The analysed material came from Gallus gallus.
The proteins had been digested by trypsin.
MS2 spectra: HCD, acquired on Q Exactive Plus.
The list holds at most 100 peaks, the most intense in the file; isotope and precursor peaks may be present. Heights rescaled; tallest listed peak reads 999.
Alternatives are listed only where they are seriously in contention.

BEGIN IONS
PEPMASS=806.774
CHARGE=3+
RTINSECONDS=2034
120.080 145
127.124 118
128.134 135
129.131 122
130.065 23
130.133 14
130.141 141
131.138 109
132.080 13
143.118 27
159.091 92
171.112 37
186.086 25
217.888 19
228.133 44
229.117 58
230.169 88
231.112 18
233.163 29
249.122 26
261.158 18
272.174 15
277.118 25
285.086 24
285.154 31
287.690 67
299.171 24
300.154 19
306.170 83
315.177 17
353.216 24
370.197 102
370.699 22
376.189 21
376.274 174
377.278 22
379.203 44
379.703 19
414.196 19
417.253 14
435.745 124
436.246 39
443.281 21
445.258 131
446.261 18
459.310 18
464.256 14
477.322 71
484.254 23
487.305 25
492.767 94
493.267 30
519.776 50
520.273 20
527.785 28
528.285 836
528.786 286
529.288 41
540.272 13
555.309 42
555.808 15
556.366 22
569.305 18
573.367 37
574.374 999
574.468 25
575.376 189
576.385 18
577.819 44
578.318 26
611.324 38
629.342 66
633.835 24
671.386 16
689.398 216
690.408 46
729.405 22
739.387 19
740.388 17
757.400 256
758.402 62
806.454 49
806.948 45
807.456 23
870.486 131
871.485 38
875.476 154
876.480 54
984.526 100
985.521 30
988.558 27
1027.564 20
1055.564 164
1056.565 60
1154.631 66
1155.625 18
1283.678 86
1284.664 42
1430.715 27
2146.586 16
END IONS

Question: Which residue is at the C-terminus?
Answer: The residue is lysine (K).

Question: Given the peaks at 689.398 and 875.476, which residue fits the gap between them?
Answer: The gap amounts to 186.078; the matching residue is tryptophan (W) at residue mass 186.079.

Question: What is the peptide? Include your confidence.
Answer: {"[TMT6plex]-TNPSQLNAVEFLWDPTK[TMT6plex]": "99%"}

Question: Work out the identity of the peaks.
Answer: 120.080 is immonium F, 127.124 is tag reporter, 128.134 is tag reporter, 129.131 is tag reporter, 130.133 is tag reporter, 130.141 is tag reporter, 131.138 is tag reporter, 143.118 is int AV-28, 159.091 is immonium W, 171.112 is int AV, 186.086 is int NA, 228.133 is int LN, 229.117 is int VE, 230.169 is cleaved tag, 233.163 is int FL-28, 249.122 is int EF-28, 261.158 is int FL, 277.118 is int EF, 285.154 is int NAV, 287.690 is y3(2+), 299.171 is int LNA, 300.154 is int AVE, 376.274 is y1, 377.278 is y1 M+1, 414.196 is int NAVE, 445.258 is b2, 446.261 is b2 M+1, 459.310 is y2-18, 477.322 is y2, 540.272 is int PSQLN, 556.366 is y3-18, 574.374 is y3, 575.376 is y3 M+1, 576.385 is y3 M+2, 629.342 is b4, 671.386 is y4-18, 689.398 is y4, 690.408 is y4 M+1, 729.405 is a5, 739.387 is b5-18, 740.388 is b5-18 M+1, 757.400 is b5, 758.402 is b5 M+1, 870.486 is b6, 871.485 is b6 M+1, 875.476 is y5, 876.480 is y5 M+1, 984.526 is b7, 985.521 is b7 M+1, 988.558 is y6, 1027.564 is a8, 1055.564 is b8, 1056.565 is b8 M+1, 1154.631 is b9, 1155.625 is b9 M+1, 1283.678 is b10

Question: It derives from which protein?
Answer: Upstream-binding protein 1 (UBP1, A0A8V0Z6F2), residues 190 to 206.